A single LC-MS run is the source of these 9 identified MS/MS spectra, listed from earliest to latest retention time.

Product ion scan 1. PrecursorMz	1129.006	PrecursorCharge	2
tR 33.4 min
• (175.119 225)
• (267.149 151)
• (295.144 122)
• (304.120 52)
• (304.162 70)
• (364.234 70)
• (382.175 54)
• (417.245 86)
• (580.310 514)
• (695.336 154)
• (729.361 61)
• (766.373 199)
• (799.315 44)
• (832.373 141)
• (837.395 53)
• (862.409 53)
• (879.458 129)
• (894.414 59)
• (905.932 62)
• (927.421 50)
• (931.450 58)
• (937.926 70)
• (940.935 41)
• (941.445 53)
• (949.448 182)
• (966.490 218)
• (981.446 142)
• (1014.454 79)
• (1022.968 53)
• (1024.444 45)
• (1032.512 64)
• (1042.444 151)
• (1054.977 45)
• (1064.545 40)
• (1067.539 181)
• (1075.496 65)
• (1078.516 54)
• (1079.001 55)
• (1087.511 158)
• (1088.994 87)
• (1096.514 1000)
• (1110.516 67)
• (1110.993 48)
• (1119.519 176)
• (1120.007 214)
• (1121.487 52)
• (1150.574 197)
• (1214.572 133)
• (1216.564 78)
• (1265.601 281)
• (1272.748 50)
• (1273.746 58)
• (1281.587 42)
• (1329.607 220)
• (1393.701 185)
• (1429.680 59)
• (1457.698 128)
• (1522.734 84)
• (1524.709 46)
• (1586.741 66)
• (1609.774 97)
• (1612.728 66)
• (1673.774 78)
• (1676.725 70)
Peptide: FFSSNSEKDM(+15.99)TSLADYLER picked at isotope +1 (confidence 99%)
PTMs: oxidation on M10
Calculated mass: 2255.0052 Da
Observed mass: 2255.997 Da (M+1 peak)
Fragment matches:
• (175.119 225) y1
• (267.149 151) a2
• (295.144 122) b2
• (304.120 52) unassigned
• (304.162 70) y2
• (364.234 70) unassigned
• (382.175 54) b3
• (417.245 86) y3
• (580.310 514) y4
• (695.336 154) y5
• (729.361 61) unassigned
• (766.373 199) y6
• (799.315 44) unassigned
• (832.373 141) unassigned
• (837.395 53) y14^2
• (862.409 53) y15-CH4SO^2
• (879.458 129) y7
• (894.414 59) y15^2
• (905.932 62) y16-CH4SO^2
• (927.421 50) b8
• (931.450 58) unassigned
• (937.926 70) y16^2
• (940.935 41) unassigned
• (941.445 53) unassigned
• (949.448 182) y17-CH4SO^2
• (966.490 218) y8
• (981.446 142) y17^2
• (1014.454 79) a9
• (1022.968 53) unassigned
• (1024.444 45) b9-H2O
• (1032.512 64) unassigned
• (1042.444 151) b9
• (1054.977 45) y18^2
• (1064.545 40) unassigned
• (1067.539 181) y9
• (1075.496 65) unassigned
• (1078.516 54) unassigned
• (1079.001 55) unassigned
• (1087.511 158) unassigned
• (1088.994 87) unassigned
• (1096.514 1000) p-CH4SO^2
• (1110.516 67) unassigned
• (1110.993 48) unassigned
• (1119.519 176) unassigned
• (1120.007 214) p-NH3^2
• (1121.487 52) unassigned
• (1150.574 197) y10-CH4SO
• (1214.572 133) y10
• (1216.564 78) unassigned
• (1265.601 281) y11-CH4SO
• (1272.748 50) unassigned
• (1273.746 58) unassigned
• (1281.587 42) unassigned
• (1329.607 220) y11
• (1393.701 185) y12-CH4SO
• (1429.680 59) unassigned
• (1457.698 128) y12
• (1522.734 84) y13-CH4SO
• (1524.709 46) unassigned
• (1586.741 66) y13
• (1609.774 97) y14-CH4SO
• (1612.728 66) unassigned
• (1673.774 78) y14
• (1676.725 70) b15

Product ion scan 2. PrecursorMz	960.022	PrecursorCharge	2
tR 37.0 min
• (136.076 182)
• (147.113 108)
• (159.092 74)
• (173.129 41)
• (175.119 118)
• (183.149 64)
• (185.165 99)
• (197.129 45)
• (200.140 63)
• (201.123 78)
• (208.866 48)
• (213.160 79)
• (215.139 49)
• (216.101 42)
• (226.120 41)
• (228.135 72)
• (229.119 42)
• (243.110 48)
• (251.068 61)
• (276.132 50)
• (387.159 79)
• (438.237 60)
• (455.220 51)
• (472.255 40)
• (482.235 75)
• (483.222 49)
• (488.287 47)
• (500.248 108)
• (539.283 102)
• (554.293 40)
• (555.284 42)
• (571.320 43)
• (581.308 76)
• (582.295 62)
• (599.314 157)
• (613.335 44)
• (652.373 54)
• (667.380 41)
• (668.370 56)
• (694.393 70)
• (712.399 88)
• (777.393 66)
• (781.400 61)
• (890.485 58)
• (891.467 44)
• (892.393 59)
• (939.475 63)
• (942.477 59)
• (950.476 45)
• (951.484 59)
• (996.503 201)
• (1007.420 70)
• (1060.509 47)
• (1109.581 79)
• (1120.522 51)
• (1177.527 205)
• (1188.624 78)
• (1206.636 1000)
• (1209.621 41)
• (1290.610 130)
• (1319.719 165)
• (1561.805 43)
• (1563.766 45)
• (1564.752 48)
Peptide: VLSGGGQLPLGGTEITSGFK picked at isotope +1 (confidence 99%)
PTMs: none
Calculated mass: 1917.0207 Da
Observed mass: 1918.029 Da (M+1 peak)
Fragment matches:
• (136.076 182) unassigned
• (147.113 108) y1
• (159.092 74) unassigned
• (173.129 41) internal LS-CO
• (175.119 118) unassigned
• (183.149 64) unassigned
• (185.165 99) a2
• (197.129 45) internal IT-H2O
• (200.140 63) unassigned
• (201.123 78) internal LS
• (208.866 48) unassigned
• (213.160 79) b2
• (215.139 49) internal IT
• (216.101 42) unassigned
• (226.120 41) unassigned
• (228.135 72) internal LGG
• (229.119 42) unassigned
• (243.110 48) internal GGQ
• (251.068 61) unassigned
• (276.132 50) unassigned
• (387.159 79) unassigned
• (438.237 60) y4
• (455.220 51) unassigned
• (472.255 40) unassigned
• (482.235 75) unassigned
• (483.222 49) unassigned
• (488.287 47) unassigned
• (500.248 108) unassigned
• (539.283 102) y5
• (554.293 40) unassigned
• (555.284 42) unassigned
• (571.320 43) a7
• (581.308 76) b7-H2O
• (582.295 62) unassigned
• (599.314 157) b7
• (613.335 44) unassigned
• (652.373 54) y6
• (667.380 41) unassigned
• (668.370 56) unassigned
• (694.393 70) b8-H2O
• (712.399 88) b8
• (777.393 66) unassigned
• (781.400 61) unassigned
• (890.485 58) unassigned
• (891.467 44) unassigned
• (892.393 59) unassigned
• (939.475 63) y9
• (942.477 59) unassigned
• (950.476 45) unassigned
• (951.484 59) unassigned
• (996.503 201) y10
• (1007.420 70) unassigned
• (1060.509 47) unassigned
• (1109.581 79) y11
• (1120.522 51) unassigned
• (1177.527 205) unassigned
• (1188.624 78) y12-H2O
• (1206.636 1000) y12
• (1209.621 41) unassigned
• (1290.610 130) unassigned
• (1319.719 165) y13
• (1561.805 43) unassigned
• (1563.766 45) unassigned
• (1564.752 48) unassigned

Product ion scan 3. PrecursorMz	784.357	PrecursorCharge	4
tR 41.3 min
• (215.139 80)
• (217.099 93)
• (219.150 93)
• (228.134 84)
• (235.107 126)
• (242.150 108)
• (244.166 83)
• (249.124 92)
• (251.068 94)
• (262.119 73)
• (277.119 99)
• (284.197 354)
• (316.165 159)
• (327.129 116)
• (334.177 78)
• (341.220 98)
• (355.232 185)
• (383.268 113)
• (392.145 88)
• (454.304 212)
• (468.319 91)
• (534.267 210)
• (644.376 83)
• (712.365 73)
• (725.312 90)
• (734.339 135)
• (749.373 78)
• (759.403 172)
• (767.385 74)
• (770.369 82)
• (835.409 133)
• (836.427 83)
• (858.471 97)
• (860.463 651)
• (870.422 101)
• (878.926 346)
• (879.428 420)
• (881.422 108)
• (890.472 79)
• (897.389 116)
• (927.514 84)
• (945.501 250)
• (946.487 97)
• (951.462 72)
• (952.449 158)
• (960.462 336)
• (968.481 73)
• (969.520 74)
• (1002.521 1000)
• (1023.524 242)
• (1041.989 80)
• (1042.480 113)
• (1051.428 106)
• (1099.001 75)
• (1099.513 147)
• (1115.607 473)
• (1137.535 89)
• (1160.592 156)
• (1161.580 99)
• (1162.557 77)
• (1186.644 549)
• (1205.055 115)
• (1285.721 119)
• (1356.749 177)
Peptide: FSVFEDPDNYYSTFNFHYPTKPFDR picked at isotope +1 (confidence 98%)
PTMs: none
Calculated mass: 3132.3930 Da
Observed mass: 3133.399 Da (M+1 peak)
Fragment matches:
• (215.139 80) unassigned
• (217.099 93) b2-H2O
• (219.150 93) unassigned
• (228.134 84) unassigned
• (235.107 126) b2
• (242.150 108) unassigned
• (244.166 83) unassigned
• (249.124 92) unassigned
• (251.068 94) unassigned
• (262.119 73) unassigned
• (277.119 99) unassigned
• (284.197 354) unassigned
• (316.165 159) b3-H2O
• (327.129 116) internal PDN
• (334.177 78) b3
• (341.220 98) unassigned
• (355.232 185) unassigned
• (383.268 113) unassigned
• (392.145 88) internal FED
• (454.304 212) unassigned
• (468.319 91) unassigned
• (534.267 210) y4
• (644.376 83) unassigned
• (712.365 73) unassigned
• (725.312 90) b6
• (734.339 135) unassigned
• (749.373 78) unassigned
• (759.403 172) unassigned
• (767.385 74) unassigned
• (770.369 82) unassigned
• (835.409 133) y13^2
• (836.427 83) unassigned
• (858.471 97) unassigned
• (860.463 651) y7
• (870.422 101) y14-NH3^2
• (878.926 346) y14^2
• (879.428 420) y14^2 M+1
• (881.422 108) unassigned
• (890.472 79) unassigned
• (897.389 116) unassigned
• (927.514 84) unassigned
• (945.501 250) unassigned
• (946.487 97) unassigned
• (951.462 72) y15-H2O^2
• (952.449 158) unassigned
• (960.462 336) y15^2
• (968.481 73) unassigned
• (969.520 74) unassigned
• (1002.521 1000) unassigned
• (1023.524 242) y8
• (1041.989 80) y16^2
• (1042.480 113) unassigned
• (1051.428 106) b9
• (1099.001 75) y17^2
• (1099.513 147) unassigned
• (1115.607 473) unassigned
• (1137.535 89) unassigned
• (1160.592 156) y9
• (1161.580 99) unassigned
• (1162.557 77) unassigned
• (1186.644 549) unassigned
• (1205.055 115) y19^2
• (1285.721 119) unassigned
• (1356.749 177) unassigned

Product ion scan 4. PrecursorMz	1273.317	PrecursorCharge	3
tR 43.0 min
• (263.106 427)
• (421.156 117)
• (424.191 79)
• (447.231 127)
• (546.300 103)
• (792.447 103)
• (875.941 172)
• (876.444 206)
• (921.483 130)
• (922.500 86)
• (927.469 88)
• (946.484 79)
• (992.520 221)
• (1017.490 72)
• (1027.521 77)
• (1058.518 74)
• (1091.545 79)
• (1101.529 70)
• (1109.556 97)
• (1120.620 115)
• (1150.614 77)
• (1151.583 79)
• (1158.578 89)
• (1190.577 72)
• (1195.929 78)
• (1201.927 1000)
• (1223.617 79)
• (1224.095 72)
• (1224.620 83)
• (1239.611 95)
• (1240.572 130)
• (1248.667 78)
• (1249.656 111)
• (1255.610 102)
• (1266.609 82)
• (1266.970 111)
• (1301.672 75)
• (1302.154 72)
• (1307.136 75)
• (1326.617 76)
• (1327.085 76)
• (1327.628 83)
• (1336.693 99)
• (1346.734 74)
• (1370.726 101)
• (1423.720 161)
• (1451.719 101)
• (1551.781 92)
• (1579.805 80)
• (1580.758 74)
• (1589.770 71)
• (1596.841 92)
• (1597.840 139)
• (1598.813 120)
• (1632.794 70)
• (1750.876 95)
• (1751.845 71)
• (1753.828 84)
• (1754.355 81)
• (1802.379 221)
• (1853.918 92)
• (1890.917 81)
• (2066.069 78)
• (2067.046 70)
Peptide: VLPGGQSFEWLRPQELLDAQQSSEKAEFVVGGASR picked at isotope +2 (confidence 85%); alternatively anything else (confidence 15%)
PTMs: none
Calculated mass: 3814.9279 Da
Observed mass: 3816.929 Da (M+2 peak)
Fragment matches:
• (263.106 427) unassigned
• (421.156 117) unassigned
• (424.191 79) unassigned
• (447.231 127) y5
• (546.300 103) y6
• (792.447 103) y8
• (875.941 172) y17^2
• (876.444 206) y17^2 M+1
• (921.483 130) y9
• (922.500 86) unassigned
• (927.469 88) unassigned
• (946.484 79) unassigned
• (992.520 221) y10
• (1017.490 72) unassigned
• (1027.521 77) unassigned
• (1058.518 74) unassigned
• (1091.545 79) unassigned
• (1101.529 70) b10
• (1109.556 97) unassigned
• (1120.620 115) y11
• (1150.614 77) unassigned
• (1151.583 79) unassigned
• (1158.578 89) unassigned
• (1190.577 72) unassigned
• (1195.929 78) unassigned
• (1201.927 1000) unassigned
• (1223.617 79) y23^2
• (1224.095 72) unassigned
• (1224.620 83) unassigned
• (1239.611 95) unassigned
• (1240.572 130) unassigned
• (1248.667 78) unassigned
• (1249.656 111) y12
• (1255.610 102) unassigned
• (1266.609 82) unassigned
• (1266.970 111) p-NH3^3
• (1301.672 75) y24^2
• (1302.154 72) unassigned
• (1307.136 75) unassigned
• (1326.617 76) unassigned
• (1327.085 76) unassigned
• (1327.628 83) unassigned
• (1336.693 99) y13
• (1346.734 74) unassigned
• (1370.726 101) b12
• (1423.720 161) y14
• (1451.719 101) unassigned
• (1551.781 92) y15
• (1579.805 80) unassigned
• (1580.758 74) unassigned
• (1589.770 71) unassigned
• (1596.841 92) unassigned
• (1597.840 139) unassigned
• (1598.813 120) unassigned
• (1632.794 70) unassigned
• (1750.876 95) y17
• (1751.845 71) unassigned
• (1753.828 84) unassigned
• (1754.355 81) unassigned
• (1802.379 221) y33^2
• (1853.918 92) unassigned
• (1890.917 81) unassigned
• (2066.069 78) b18
• (2067.046 70) unassigned

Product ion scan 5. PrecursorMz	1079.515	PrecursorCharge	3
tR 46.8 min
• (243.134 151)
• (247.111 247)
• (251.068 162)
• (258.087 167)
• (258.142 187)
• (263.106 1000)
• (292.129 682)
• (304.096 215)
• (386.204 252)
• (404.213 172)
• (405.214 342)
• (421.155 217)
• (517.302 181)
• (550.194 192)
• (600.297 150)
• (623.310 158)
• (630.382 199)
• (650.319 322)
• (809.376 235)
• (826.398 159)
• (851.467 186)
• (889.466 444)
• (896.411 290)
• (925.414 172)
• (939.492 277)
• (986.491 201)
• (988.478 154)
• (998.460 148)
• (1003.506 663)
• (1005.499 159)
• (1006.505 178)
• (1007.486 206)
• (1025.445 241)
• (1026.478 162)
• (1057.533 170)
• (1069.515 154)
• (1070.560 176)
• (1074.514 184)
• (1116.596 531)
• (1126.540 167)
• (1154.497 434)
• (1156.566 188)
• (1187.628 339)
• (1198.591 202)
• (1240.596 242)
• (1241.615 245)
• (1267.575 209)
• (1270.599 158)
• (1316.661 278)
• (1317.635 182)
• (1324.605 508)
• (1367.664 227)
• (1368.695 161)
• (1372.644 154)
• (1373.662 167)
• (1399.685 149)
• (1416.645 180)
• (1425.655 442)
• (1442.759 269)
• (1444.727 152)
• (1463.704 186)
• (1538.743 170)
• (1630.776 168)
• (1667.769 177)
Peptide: GYALVEYETFKEAEAAM(+15.99)EALNGSDLLEQK picked at isotope +1 (confidence 99%)
PTMs: oxidation on M17
Calculated mass: 3234.5278 Da
Observed mass: 3235.523 Da (M+1 peak)
Fragment matches:
• (243.134 151) unassigned
• (247.111 247) unassigned
• (251.068 162) unassigned
• (258.087 167) unassigned
• (258.142 187) y2-NH3
• (263.106 1000) unassigned
• (292.129 682) b3
• (304.096 215) unassigned
• (386.204 252) y3-H2O
• (404.213 172) y3
• (405.214 342) b4
• (421.155 217) unassigned
• (517.302 181) y4
• (550.194 192) unassigned
• (600.297 150) unassigned
• (623.310 158) unassigned
• (630.382 199) y5
• (650.319 322) y12-NH3^2
• (809.376 235) unassigned
• (826.398 159) unassigned
• (851.467 186) unassigned
• (889.466 444) y8
• (896.411 290) unassigned
• (925.414 172) b8
• (939.492 277) unassigned
• (986.491 201) y9-NH3
• (988.478 154) unassigned
• (998.460 148) unassigned
• (1003.506 663) y9
• (1005.499 159) unassigned
• (1006.505 178) unassigned
• (1007.486 206) unassigned
• (1025.445 241) unassigned
• (1026.478 162) b9
• (1057.533 170) unassigned
• (1069.515 154) unassigned
• (1070.560 176) unassigned
• (1074.514 184) unassigned
• (1116.596 531) y10
• (1126.540 167) unassigned
• (1154.497 434) unassigned
• (1156.566 188) unassigned
• (1187.628 339) y11
• (1198.591 202) unassigned
• (1240.596 242) unassigned
• (1241.615 245) unassigned
• (1267.575 209) unassigned
• (1270.599 158) unassigned
• (1316.661 278) y12
• (1317.635 182) unassigned
• (1324.605 508) unassigned
• (1367.664 227) unassigned
• (1368.695 161) unassigned
• (1372.644 154) unassigned
• (1373.662 167) unassigned
• (1399.685 149) unassigned
• (1416.645 180) b26^2
• (1425.655 442) unassigned
• (1442.759 269) unassigned
• (1444.727 152) unassigned
• (1463.704 186) y13
• (1538.743 170) unassigned
• (1630.776 168) b14
• (1667.769 177) unassigned

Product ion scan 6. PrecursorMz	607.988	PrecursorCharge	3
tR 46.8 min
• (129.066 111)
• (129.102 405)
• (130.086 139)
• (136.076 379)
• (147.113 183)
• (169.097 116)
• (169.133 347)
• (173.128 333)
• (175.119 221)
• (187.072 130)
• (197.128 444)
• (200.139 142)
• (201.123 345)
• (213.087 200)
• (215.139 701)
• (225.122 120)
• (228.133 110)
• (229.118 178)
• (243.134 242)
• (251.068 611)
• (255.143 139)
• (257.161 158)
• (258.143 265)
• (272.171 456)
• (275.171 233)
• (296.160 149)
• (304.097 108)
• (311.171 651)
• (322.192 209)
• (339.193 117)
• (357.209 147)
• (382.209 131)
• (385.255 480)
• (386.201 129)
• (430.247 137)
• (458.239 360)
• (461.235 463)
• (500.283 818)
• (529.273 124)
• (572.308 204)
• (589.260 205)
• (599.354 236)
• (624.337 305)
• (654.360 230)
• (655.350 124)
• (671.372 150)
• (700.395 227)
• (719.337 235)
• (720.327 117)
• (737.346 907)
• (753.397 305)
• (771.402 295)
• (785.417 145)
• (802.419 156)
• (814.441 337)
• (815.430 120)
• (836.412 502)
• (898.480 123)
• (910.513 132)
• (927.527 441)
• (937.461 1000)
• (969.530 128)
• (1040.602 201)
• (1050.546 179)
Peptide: EIAPVNFLTVEFGEQK picked at isotope +1 (confidence 99%)
PTMs: none
Calculated mass: 1819.9356 Da
Observed mass: 1820.942 Da (M+1 peak)
Fragment matches:
• (129.066 111) unassigned
• (129.102 405) y1-H2O
• (130.086 139) y1-NH3
• (136.076 379) unassigned
• (147.113 183) y1
• (169.097 116) unassigned
• (169.133 347) unassigned
• (173.128 333) unassigned
• (175.119 221) unassigned
• (187.072 130) unassigned
• (197.128 444) unassigned
• (200.139 142) unassigned
• (201.123 345) unassigned
• (213.087 200) unassigned
• (215.139 701) a2
• (225.122 120) b2-H2O
• (228.133 110) unassigned
• (229.118 178) unassigned
• (243.134 242) b2
• (251.068 611) unassigned
• (255.143 139) unassigned
• (257.161 158) y2-H2O
• (258.143 265) y2-NH3
• (272.171 456) unassigned
• (275.171 233) y2
• (296.160 149) b3-H2O
• (304.097 108) unassigned
• (311.171 651) internal PVN
• (322.192 209) unassigned
• (339.193 117) unassigned
• (357.209 147) unassigned
• (382.209 131) internal APVN
• (385.255 480) unassigned
• (386.201 129) y3-H2O
• (430.247 137) unassigned
• (458.239 360) internal PVNF
• (461.235 463) y4
• (500.283 818) unassigned
• (529.273 124) unassigned
• (572.308 204) unassigned
• (589.260 205) unassigned
• (599.354 236) unassigned
• (624.337 305) b6
• (654.360 230) unassigned
• (655.350 124) unassigned
• (671.372 150) unassigned
• (700.395 227) unassigned
• (719.337 235) y6-H2O
• (720.327 117) unassigned
• (737.346 907) y6
• (753.397 305) b7-H2O
• (771.402 295) b7
• (785.417 145) unassigned
• (802.419 156) unassigned
• (814.441 337) unassigned
• (815.430 120) unassigned
• (836.412 502) y7
• (898.480 123) unassigned
• (910.513 132) unassigned
• (927.527 441) unassigned
• (937.461 1000) y8
• (969.530 128) unassigned
• (1040.602 201) unassigned
• (1050.546 179) y9

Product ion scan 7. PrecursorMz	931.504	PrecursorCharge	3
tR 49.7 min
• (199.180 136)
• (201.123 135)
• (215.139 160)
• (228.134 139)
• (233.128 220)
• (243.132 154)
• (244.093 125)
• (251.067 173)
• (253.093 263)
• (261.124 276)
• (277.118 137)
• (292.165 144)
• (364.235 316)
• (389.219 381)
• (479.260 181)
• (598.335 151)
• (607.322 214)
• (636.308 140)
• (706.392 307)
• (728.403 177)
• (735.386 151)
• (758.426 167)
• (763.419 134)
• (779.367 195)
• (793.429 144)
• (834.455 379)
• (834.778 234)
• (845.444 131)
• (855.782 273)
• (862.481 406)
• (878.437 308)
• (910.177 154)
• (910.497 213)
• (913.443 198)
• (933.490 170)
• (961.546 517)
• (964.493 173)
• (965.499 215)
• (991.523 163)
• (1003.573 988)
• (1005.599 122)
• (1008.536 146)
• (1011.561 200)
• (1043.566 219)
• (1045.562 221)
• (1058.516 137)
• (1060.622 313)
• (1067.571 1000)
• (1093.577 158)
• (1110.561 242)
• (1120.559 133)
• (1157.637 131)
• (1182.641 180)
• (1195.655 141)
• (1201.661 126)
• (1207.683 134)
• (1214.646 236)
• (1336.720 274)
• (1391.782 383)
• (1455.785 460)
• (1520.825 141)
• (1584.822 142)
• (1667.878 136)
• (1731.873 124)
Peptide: LLHDQVGVVVFEPYKPLFM(+15.99)LAFGR picked at isotope +1 (confidence 98%)
PTMs: oxidation on M19
Calculated mass: 2790.4931 Da
Observed mass: 2791.490 Da (M+1 peak)
Fragment matches:
• (199.180 136) a2
• (201.123 135) unassigned
• (215.139 160) unassigned
• (228.134 139) unassigned
• (233.128 220) unassigned
• (243.132 154) unassigned
• (244.093 125) unassigned
• (251.067 173) unassigned
• (253.093 263) unassigned
• (261.124 276) unassigned
• (277.118 137) unassigned
• (292.165 144) unassigned
• (364.235 316) b3
• (389.219 381) internal PYK
• (479.260 181) b4
• (598.335 151) y10^2
• (607.322 214) b5
• (636.308 140) unassigned
• (706.392 307) b6
• (728.403 177) y12^2
• (735.386 151) unassigned
• (758.426 167) unassigned
• (763.419 134) b7
• (779.367 195) unassigned
• (793.429 144) unassigned
• (834.455 379) unassigned
• (834.778 234) unassigned
• (845.444 131) b8-NH3
• (855.782 273) y22^3
• (862.481 406) b8
• (878.437 308) unassigned
• (910.177 154) unassigned
• (910.497 213) unassigned
• (913.443 198) unassigned
• (933.490 170) unassigned
• (961.546 517) b9
• (964.493 173) unassigned
• (965.499 215) unassigned
• (991.523 163) unassigned
• (1003.573 988) y9-CH4SO
• (1005.599 122) unassigned
• (1008.536 146) unassigned
• (1011.561 200) y18-CH4SO^2
• (1043.566 219) y18^2
• (1045.562 221) unassigned
• (1058.516 137) unassigned
• (1060.622 313) b10
• (1067.571 1000) y9
• (1093.577 158) unassigned
• (1110.561 242) unassigned
• (1120.559 133) unassigned
• (1157.637 131) unassigned
• (1182.641 180) y21-CH4SO^2
• (1195.655 141) y10
• (1201.661 126) unassigned
• (1207.683 134) b11
• (1214.646 236) y21^2
• (1336.720 274) b12
• (1391.782 383) y12-CH4SO
• (1455.785 460) y12
• (1520.825 141) y13-CH4SO
• (1584.822 142) y13
• (1667.878 136) unassigned
• (1731.873 124) y14

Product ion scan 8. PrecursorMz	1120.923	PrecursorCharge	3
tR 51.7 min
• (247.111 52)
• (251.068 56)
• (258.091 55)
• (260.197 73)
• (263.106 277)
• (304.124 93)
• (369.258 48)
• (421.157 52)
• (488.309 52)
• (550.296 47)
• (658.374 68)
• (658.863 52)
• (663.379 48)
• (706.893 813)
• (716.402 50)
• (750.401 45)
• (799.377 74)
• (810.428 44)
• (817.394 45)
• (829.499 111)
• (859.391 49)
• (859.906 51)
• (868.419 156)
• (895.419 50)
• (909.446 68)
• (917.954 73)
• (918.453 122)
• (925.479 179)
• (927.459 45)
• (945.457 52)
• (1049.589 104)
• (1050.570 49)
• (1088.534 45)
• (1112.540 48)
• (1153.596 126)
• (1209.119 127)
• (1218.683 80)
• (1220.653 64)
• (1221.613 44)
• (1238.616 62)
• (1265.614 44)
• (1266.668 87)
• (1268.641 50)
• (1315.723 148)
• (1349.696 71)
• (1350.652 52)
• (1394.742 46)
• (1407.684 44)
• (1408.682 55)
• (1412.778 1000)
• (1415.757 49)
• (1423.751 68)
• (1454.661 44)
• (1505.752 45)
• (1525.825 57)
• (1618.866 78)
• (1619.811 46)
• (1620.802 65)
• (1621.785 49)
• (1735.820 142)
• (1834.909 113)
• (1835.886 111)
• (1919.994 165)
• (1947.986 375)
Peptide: LRVPSYLGYGNEGVDDVIPPGANLLFDVELK picked at isotope +1 (confidence 99%)
PTMs: none
Calculated mass: 3358.7449 Da
Observed mass: 3359.747 Da (M+1 peak)
Fragment matches:
• (247.111 52) unassigned
• (251.068 56) unassigned
• (258.091 55) unassigned
• (260.197 73) y2
• (263.106 277) unassigned
• (304.124 93) unassigned
• (369.258 48) b3
• (421.157 52) unassigned
• (488.309 52) y4
• (550.296 47) internal PPGANL
• (658.374 68) y12^2
• (658.863 52) unassigned
• (663.379 48) unassigned
• (706.893 813) y13^2
• (716.402 50) b6
• (750.401 45) y6
• (799.377 74) unassigned
• (810.428 44) unassigned
• (817.394 45) unassigned
• (829.499 111) b7
• (859.391 49) unassigned
• (859.906 51) b16-NH3^2
• (868.419 156) b16^2
• (895.419 50) unassigned
• (909.446 68) b17-NH3^2
• (917.954 73) b17^2
• (918.453 122) b17^2 M+1
• (925.479 179) unassigned
• (927.459 45) unassigned
• (945.457 52) unassigned
• (1049.589 104) b9
• (1050.570 49) unassigned
• (1088.534 45) unassigned
• (1112.540 48) unassigned
• (1153.596 126) unassigned
• (1209.119 127) unassigned
• (1218.683 80) y11
• (1220.653 64) b11
• (1221.613 44) unassigned
• (1238.616 62) unassigned
• (1265.614 44) unassigned
• (1266.668 87) unassigned
• (1268.641 50) unassigned
• (1315.723 148) y12
• (1349.696 71) b12
• (1350.652 52) unassigned
• (1394.742 46) y13-H2O
• (1407.684 44) unassigned
• (1408.682 55) unassigned
• (1412.778 1000) y13
• (1415.757 49) unassigned
• (1423.751 68) unassigned
• (1454.661 44) unassigned
• (1505.752 45) b14
• (1525.825 57) unassigned
• (1618.866 78) unassigned
• (1619.811 46) unassigned
• (1620.802 65) b15
• (1621.785 49) unassigned
• (1735.820 142) b16
• (1834.909 113) b17
• (1835.886 111) unassigned
• (1919.994 165) a18
• (1947.986 375) b18

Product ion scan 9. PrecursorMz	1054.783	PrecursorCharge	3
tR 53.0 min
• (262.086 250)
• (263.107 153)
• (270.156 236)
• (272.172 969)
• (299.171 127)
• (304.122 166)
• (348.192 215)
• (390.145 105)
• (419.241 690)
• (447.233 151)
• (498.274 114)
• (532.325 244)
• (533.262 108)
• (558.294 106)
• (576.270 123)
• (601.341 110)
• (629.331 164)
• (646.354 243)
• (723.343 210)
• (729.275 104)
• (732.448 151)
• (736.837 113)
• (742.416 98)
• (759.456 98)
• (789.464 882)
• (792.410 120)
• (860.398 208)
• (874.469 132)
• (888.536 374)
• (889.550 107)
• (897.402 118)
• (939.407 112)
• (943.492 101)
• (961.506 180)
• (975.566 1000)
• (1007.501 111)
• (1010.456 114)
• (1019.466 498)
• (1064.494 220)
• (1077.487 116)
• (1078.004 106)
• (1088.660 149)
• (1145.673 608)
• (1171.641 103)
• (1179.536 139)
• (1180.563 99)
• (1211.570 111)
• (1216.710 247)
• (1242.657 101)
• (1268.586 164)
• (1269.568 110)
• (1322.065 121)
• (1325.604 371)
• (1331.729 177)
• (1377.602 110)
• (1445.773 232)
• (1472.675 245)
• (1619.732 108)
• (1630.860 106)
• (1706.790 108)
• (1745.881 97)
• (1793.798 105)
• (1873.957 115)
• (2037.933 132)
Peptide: NM(+15.99)QQGGGDGFDPFSSFFGGFGFHFEGSQR picked at isotope +2 (confidence 98%)
PTMs: oxidation on M2
Calculated mass: 3159.3206 Da
Observed mass: 3161.327 Da (M+2 peak)
Fragment matches:
• (262.086 250) b2
• (263.107 153) unassigned
• (270.156 236) unassigned
• (272.172 969) unassigned
• (299.171 127) unassigned
• (304.122 166) unassigned
• (348.192 215) unassigned
• (390.145 105) b3
• (419.241 690) unassigned
• (447.233 151) y4
• (498.274 114) unassigned
• (532.325 244) unassigned
• (533.262 108) unassigned
• (558.294 106) unassigned
• (576.270 123) y5
• (601.341 110) unassigned
• (629.331 164) unassigned
• (646.354 243) unassigned
• (723.343 210) y6
• (729.275 104) unassigned
• (732.448 151) unassigned
• (736.837 113) y13^2
• (742.416 98) unassigned
• (759.456 98) unassigned
• (789.464 882) unassigned
• (792.410 120) unassigned
• (860.398 208) y7
• (874.469 132) unassigned
• (888.536 374) unassigned
• (889.550 107) unassigned
• (897.402 118) y16^2
• (939.407 112) unassigned
• (943.492 101) unassigned
• (961.506 180) unassigned
• (975.566 1000) unassigned
• (1007.501 111) unassigned
• (1010.456 114) y18-H2O^2
• (1019.466 498) y18^2
• (1064.494 220) y9
• (1077.487 116) unassigned
• (1078.004 106) unassigned
• (1088.660 149) unassigned
• (1145.673 608) unassigned
• (1171.641 103) unassigned
• (1179.536 139) unassigned
• (1180.563 99) unassigned
• (1211.570 111) y10
• (1216.710 247) unassigned
• (1242.657 101) unassigned
• (1268.586 164) y11
• (1269.568 110) unassigned
• (1322.065 121) y25^2
• (1325.604 371) y12
• (1331.729 177) unassigned
• (1377.602 110) y26-NH3^2
• (1445.773 232) unassigned
• (1472.675 245) y13
• (1619.732 108) y14
• (1630.860 106) unassigned
• (1706.790 108) y15
• (1745.881 97) unassigned
• (1793.798 105) y16
• (1873.957 115) unassigned
• (2037.933 132) y18

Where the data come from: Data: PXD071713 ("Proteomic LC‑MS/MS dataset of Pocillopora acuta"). The sample comes from Pocillopora acuta. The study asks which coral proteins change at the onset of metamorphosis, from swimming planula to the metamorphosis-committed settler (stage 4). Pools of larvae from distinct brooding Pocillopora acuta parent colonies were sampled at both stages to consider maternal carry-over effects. Conditions of this sample: material: whole larvae (pool of 10); time: planula larva. The sample was digested using trypsin. Instrument: Q Exactive HF (fragmentation by HCD).